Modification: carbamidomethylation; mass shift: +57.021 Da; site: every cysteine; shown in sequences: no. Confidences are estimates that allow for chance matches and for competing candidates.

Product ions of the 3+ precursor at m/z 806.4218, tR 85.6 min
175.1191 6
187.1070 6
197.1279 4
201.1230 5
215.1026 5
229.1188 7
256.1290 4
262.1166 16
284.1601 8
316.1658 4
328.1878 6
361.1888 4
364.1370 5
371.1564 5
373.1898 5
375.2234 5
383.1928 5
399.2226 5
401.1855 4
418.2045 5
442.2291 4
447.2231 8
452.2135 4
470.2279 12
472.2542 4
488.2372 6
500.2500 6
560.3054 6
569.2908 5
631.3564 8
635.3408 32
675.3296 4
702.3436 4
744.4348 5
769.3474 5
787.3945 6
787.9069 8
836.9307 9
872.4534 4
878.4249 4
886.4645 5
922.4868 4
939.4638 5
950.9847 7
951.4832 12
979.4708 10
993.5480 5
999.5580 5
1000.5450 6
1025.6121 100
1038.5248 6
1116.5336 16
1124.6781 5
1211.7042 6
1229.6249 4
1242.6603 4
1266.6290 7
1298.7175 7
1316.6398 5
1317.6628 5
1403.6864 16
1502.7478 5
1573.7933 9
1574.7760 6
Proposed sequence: GVFNVEVVAVSSIHTQDPYLDK - 99%
PTMs: none; Theoretical neutral mass: 2416.2274 Da; Precursor error: +6.7 ppm; Intensity explained: 35%; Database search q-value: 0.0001; Species: Homo sapiens; Observed mass: 2416.244 Da; Order not fixed by the main ion series: G1-N4, Q16-D17, P18-Y19, L20-K22
Fragment assignments:
175.1191 6 unassigned
187.1070 6 unassigned
197.1279 4 unassigned
201.1230 5 unassigned
215.1026 5 unassigned
229.1188 7 unassigned
256.1290 4 unassigned
262.1166 16 unassigned
284.1601 8 unassigned
316.1658 4 unassigned
328.1878 6 int. VEV
361.1888 4 int. VFN
364.1370 5 unassigned
371.1564 5 unassigned
373.1898 5 unassigned
375.2234 5 y3
383.1928 5 unassigned
399.2226 5 int. EVVA
401.1855 4 b4-NH3
418.2045 5 b4
442.2291 4 int. NVEV
447.2231 8 unassigned
452.2135 4 unassigned
470.2279 12 unassigned
472.2542 4 unassigned
488.2372 6 unassigned
500.2500 6 b5-NH3
560.3054 6 unassigned
569.2908 5 unassigned
631.3564 8 unassigned
635.3408 32 y5
675.3296 4 unassigned
702.3436 4 y12 2+
744.4348 5 unassigned
769.3474 5 unassigned
787.3945 6 y14 2+
787.9069 8 unassigned
836.9307 9 y15 2+
872.4534 4 unassigned
878.4249 4 y7
886.4645 5 y16 2+
922.4868 4 unassigned
939.4638 5 unassigned
950.9847 7 y17 2+
951.4832 12 y17 2+ M+1
979.4708 10 y8
993.5480 5 unassigned
999.5580 5 unassigned
1000.5450 6 unassigned
1025.6121 100 unassigned
1038.5248 6 unassigned
1116.5336 16 y9
1124.6781 5 unassigned
1211.7042 6 unassigned
1229.6249 4 y10
1242.6603 4 unassigned
1266.6290 7 unassigned
1298.7175 7 unassigned
1316.6398 5 y11
1317.6628 5 unassigned
1403.6864 16 y12
1502.7478 5 y13
1573.7933 9 y14
1574.7760 6 unassigned

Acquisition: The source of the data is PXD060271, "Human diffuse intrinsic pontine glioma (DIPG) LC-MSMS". In terms of species, the sample is from Homo sapiens. The sample: material: cells; extract: anti-Flag immunoprecipitation. Peptides were generated by digestion with trypsin. Setup: Q Exactive HF, HCD.